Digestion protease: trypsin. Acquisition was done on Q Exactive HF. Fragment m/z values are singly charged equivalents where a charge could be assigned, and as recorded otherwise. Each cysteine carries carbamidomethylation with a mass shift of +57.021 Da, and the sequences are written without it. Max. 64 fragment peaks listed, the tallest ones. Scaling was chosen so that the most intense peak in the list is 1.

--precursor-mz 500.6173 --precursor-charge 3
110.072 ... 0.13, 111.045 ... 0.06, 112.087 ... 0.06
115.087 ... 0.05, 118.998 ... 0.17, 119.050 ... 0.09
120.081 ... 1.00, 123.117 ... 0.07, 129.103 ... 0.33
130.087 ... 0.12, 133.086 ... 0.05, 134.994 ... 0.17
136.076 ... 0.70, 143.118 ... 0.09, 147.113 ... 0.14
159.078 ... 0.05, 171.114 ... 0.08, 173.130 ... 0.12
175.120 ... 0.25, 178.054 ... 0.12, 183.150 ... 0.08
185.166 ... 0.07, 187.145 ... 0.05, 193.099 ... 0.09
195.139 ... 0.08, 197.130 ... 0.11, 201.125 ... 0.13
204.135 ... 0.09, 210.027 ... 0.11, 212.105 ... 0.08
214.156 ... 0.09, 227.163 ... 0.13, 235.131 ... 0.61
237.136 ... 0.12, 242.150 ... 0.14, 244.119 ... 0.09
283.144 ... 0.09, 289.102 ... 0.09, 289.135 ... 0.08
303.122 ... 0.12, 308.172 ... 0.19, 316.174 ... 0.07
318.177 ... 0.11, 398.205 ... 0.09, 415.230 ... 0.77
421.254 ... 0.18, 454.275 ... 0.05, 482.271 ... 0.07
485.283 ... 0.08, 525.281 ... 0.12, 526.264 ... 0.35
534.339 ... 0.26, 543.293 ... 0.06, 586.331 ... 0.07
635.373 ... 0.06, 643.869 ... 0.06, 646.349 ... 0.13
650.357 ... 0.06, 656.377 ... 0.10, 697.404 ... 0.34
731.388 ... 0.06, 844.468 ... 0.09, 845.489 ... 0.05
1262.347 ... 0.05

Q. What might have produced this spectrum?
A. VHAILYFLQPNGK
Confidence in the match: 0.99

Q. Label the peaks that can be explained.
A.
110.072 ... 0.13 [imm H], 111.045 ... 0.06 [unassigned], 112.087 ... 0.06 [unassigned]
115.087 ... 0.05 [unassigned], 118.998 ... 0.17 [unassigned], 119.050 ... 0.09 [unassigned]
120.081 ... 1.00 [imm F], 123.117 ... 0.07 [unassigned], 129.103 ... 0.33 [y1-H2O]
130.087 ... 0.12 [y1-NH3], 133.086 ... 0.05 [unassigned], 134.994 ... 0.17 [unassigned]
136.076 ... 0.70 [imm Y], 143.118 ... 0.09 [unassigned], 147.113 ... 0.14 [y1]
159.078 ... 0.05 [unassigned], 171.114 ... 0.08 [unassigned], 173.130 ... 0.12 [unassigned]
175.120 ... 0.25 [unassigned], 178.054 ... 0.12 [unassigned], 183.150 ... 0.08 [unassigned]
185.166 ... 0.07 [unassigned], 187.145 ... 0.05 [unassigned], 193.099 ... 0.09 [unassigned]
195.139 ... 0.08 [unassigned], 197.130 ... 0.11 [unassigned], 201.125 ... 0.13 [unassigned]
204.135 ... 0.09 [y2], 210.027 ... 0.11 [unassigned], 212.105 ... 0.08 [int(PN)]
214.156 ... 0.09 [int(LQ-CO)], 227.163 ... 0.13 [unassigned], 235.131 ... 0.61 [unassigned]
237.136 ... 0.12 [b2], 242.150 ... 0.14 [int(LQ)], 244.119 ... 0.09 [unassigned]
283.144 ... 0.09 [unassigned], 289.102 ... 0.09 [unassigned], 289.135 ... 0.08 [unassigned]
303.122 ... 0.12 [unassigned], 308.172 ... 0.19 [b3], 316.174 ... 0.07 [unassigned]
318.177 ... 0.11 [y3], 398.205 ... 0.09 [y4-NH3], 415.230 ... 0.77 [y4]
421.254 ... 0.18 [b4], 454.275 ... 0.05 [unassigned], 482.271 ... 0.07 [unassigned]
485.283 ... 0.08 [unassigned], 525.281 ... 0.12 [unassigned], 526.264 ... 0.35 [y5-NH3]
534.339 ... 0.26 [b5], 543.293 ... 0.06 [y5], 586.331 ... 0.07 [unassigned]
635.373 ... 0.06 [unassigned], 643.869 ... 0.06 [unassigned], 646.349 ... 0.13 [unassigned]
650.357 ... 0.06 [unassigned], 656.377 ... 0.10 [y6], 697.404 ... 0.34 [b6]
731.388 ... 0.06 [unassigned], 844.468 ... 0.09 [b7], 845.489 ... 0.05 [unassigned]
1262.347 ... 0.05 [unassigned]

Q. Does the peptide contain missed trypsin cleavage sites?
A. Count: 0.

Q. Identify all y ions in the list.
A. y1, y2, y3, y4, y5 and y6.

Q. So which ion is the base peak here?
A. m/z 120.081 is due to imm F, that is, the immonium ion of phenylalanine.